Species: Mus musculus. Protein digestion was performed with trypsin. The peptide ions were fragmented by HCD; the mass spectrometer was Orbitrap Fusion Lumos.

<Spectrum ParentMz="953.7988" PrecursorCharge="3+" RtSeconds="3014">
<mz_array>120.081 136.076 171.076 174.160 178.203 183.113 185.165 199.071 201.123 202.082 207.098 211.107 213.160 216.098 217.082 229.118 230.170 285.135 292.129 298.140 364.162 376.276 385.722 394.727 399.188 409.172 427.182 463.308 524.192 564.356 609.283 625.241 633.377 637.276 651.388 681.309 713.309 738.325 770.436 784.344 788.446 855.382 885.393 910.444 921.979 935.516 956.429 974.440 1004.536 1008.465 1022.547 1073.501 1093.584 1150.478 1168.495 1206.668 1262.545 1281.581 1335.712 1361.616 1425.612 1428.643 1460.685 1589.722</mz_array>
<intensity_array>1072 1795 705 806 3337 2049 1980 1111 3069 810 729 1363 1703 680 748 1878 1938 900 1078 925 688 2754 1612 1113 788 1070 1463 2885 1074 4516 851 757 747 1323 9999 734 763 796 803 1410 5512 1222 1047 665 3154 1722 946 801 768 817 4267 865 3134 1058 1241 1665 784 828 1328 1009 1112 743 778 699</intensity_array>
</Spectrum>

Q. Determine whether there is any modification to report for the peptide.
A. Yes, namely oxidation on M5 and a TMT 6/10/11-plex tag on K23.

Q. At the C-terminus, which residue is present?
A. K (lysine).

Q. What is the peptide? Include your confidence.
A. VLYQM(+15.99)GHEYSSNVELASFHSTSK(+229.16)
Confidence: 95%

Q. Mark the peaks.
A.
120.081  imm. F
136.076  imm. Y
185.165  a2
201.123  internal VE-CO
202.082  internal SN
211.107  internal VE-H2O
213.160  b2
229.118  internal VE
230.170  tag ion
285.135  internal FH
292.129  internal YQ
376.276  y1
385.722  y5-H2O^2
394.727  y5^2
463.308  y2
564.356  y3
633.377  y4-H2O
651.388  y4
713.309  b12^2
770.436  y5-H2O
788.446  y5
910.444  b8-CH4SO
935.516  y6
956.429  b8-H2O
974.440  b8
1004.536  y7-H2O
1022.547  y7
1073.501  b9-CH4SO
1093.584  y8
1206.668  y9
1335.712  y10
1361.616  b12-CH4SO
1425.612  b12
1460.685  b13-CH4SO
1589.722  b14-CH4SO